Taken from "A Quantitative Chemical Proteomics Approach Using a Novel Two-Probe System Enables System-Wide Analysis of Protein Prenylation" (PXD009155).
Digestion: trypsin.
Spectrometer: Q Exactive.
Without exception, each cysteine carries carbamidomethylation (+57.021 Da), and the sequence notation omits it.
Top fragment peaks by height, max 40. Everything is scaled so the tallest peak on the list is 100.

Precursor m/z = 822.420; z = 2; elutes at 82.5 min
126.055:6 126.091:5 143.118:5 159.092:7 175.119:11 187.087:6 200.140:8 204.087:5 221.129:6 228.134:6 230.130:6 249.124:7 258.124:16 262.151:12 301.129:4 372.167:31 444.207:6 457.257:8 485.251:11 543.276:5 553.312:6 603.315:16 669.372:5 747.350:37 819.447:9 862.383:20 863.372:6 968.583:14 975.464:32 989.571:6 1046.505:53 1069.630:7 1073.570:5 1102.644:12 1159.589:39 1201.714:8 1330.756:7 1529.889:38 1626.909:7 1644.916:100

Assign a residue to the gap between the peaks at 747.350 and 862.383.
Peak-to-peak difference 115.033; matches aspartate (D), residue mass 115.027.

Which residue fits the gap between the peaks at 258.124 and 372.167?
Difference 114.043, in line with asparagine (N) (residue mass 114.043).

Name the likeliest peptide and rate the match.
AWNILALDGSNWQR
Posterior probability: 0.99
Alternative assignments: none in contention

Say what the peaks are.
159.092 is imm. W, 175.119 is y1, 200.140 is int NI-CO, 228.134 is int NI, 230.130 is a2, 258.124 is b2, 301.129 is int WN, 372.167 is b3, 457.257 is a4, 485.251 is b4, 669.372 is b6, 747.350 is y6, 862.383 is y7, 975.464 is y8, 1046.505 is y9, 1159.589 is y10

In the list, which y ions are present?
y1, y6, y7, y8, y9 and y10.

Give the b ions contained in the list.
b2, b3, b4 and b6.

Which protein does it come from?
F-box/LRR-repeat protein 2 (FBXL2, Q9UKC9, Homo sapiens), residues 41 to 54; the same sequence is also encoded elsewhere (other genes: 1).